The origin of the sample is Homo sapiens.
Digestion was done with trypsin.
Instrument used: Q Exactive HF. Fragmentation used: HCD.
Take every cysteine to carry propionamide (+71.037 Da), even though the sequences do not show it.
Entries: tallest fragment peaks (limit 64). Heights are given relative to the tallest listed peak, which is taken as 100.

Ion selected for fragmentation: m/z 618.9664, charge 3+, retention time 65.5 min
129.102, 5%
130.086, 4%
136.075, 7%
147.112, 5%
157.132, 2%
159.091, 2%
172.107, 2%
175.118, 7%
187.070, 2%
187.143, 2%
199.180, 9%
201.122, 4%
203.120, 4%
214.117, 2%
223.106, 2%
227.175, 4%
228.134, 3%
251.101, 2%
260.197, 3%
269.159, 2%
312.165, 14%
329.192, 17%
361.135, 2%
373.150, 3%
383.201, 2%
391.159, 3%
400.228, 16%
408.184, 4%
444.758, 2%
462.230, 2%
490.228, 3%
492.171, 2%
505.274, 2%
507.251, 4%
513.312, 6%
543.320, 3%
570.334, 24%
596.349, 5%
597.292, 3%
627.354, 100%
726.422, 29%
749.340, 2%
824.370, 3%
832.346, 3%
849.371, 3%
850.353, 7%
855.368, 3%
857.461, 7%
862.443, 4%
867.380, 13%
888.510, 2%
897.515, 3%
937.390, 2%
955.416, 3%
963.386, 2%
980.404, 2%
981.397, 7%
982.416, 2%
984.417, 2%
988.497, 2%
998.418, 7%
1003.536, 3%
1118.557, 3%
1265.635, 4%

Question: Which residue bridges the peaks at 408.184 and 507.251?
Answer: The peaks are 99.067 apart, matching valine (V) with residue mass 99.068.

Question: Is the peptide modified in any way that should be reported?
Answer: Yes, this peptide carries citrullination on R1.

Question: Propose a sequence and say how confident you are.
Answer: R[+0.9840]SYVSSGEMMVGGLAPGR
Certainty: good, 90%

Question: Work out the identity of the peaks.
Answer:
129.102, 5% unknown
130.086, 4% unknown
136.075, 7% imm Y
147.112, 5% unknown
157.132, 2% unknown
159.091, 2% unknown
172.107, 2% unknown
175.118, 7% y1
187.070, 2% GE internal
187.143, 2% unknown
199.180, 9% unknown
201.122, 4% unknown
203.120, 4% unknown
214.117, 2% VGG internal
223.106, 2% SY-CO internal
227.175, 4% unknown
228.134, 3% GGL internal
251.101, 2% SY internal
260.197, 3% unknown
269.159, 2% unknown
312.165, 14% y3-NH3
329.192, 17% y3
361.135, 2% SSGE internal
373.150, 3% unknown
383.201, 2% y4-NH3
391.159, 3% b3-NH3
400.228, 16% y4
408.184, 4% b3
444.758, 2% unknown
462.230, 2% unknown
490.228, 3% b4-NH3
492.171, 2% unknown
505.274, 2% unknown
507.251, 4% b4
513.312, 6% y5
543.320, 3% unknown
570.334, 24% y6
596.349, 5% unknown
597.292, 3% unknown
627.354, 100% y7
726.422, 29% y8
749.340, 2% unknown
824.370, 3% unknown
832.346, 3% unknown
849.371, 3% b8-H2O
850.353, 7% b8-NH3
855.368, 3% unknown
857.461, 7% y9
862.443, 4% unknown
867.380, 13% b8
888.510, 2% unknown
897.515, 3% unknown
937.390, 2% unknown
955.416, 3% unknown
963.386, 2% unknown
980.404, 2% b9-H2O
981.397, 7% b9-NH3
982.416, 2% unknown
984.417, 2% unknown
988.497, 2% y10
998.418, 7% b9
1003.536, 3% unknown
1118.557, 3% unknown
1265.635, 4% unknown

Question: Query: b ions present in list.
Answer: b3, b4, b8 and b9.

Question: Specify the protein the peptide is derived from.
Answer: Glial fibrillary acidic protein (GFAP, P14136), residues 12 to 29.

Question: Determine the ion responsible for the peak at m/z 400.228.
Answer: m/z 400.228 represents y4, namely the last 4 residues (APGR), charge 1+.

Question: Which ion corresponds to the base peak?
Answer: Ion: y7. m/z: 627.354. Corresponds to the last 7 residues (GGLAPGR), charge 1+.